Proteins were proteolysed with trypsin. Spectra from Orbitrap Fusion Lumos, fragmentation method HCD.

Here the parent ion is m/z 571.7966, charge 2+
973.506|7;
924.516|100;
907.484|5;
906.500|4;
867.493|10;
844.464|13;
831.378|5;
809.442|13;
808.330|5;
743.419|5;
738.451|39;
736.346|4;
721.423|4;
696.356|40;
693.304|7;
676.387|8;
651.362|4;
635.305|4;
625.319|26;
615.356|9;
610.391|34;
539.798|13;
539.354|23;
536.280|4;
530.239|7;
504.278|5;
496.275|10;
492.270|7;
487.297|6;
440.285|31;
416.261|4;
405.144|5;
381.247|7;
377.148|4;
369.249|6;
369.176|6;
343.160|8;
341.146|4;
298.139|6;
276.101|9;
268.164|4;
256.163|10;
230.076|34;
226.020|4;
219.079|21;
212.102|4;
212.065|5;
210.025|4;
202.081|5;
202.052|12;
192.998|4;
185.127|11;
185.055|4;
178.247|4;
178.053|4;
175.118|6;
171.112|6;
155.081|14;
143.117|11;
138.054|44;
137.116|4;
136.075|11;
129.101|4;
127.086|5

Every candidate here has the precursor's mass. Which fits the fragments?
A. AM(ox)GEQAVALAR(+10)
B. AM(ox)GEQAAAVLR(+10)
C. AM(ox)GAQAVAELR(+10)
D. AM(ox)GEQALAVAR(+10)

A: AM(ox)GEQAVALAR(+10).

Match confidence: very high, 99%
Assignments: 143.117 [int. AV-CO], 155.081 [b2-CH4SO], 171.112 [int. AV], 185.127 [y1], 212.102 [b3-CH4SO], 219.079 [b2], 256.163 [y2], 276.101 [b3], 341.146 [b4-CH4SO], 369.249 [y3], 377.148 [a4], 405.144 [b4], 440.285 [y4], 504.278 [y10-CH4SO 2+], 536.280 [y10 2+], 539.354 [y5], 539.798 [precursor-CH4SO 2+], 610.391 [y6], 721.423 [y7-NH3], 738.451 [y7], 867.493 [y8], 906.500 [y9-H2O], 907.484 [y9-NH3], 924.516 [y9]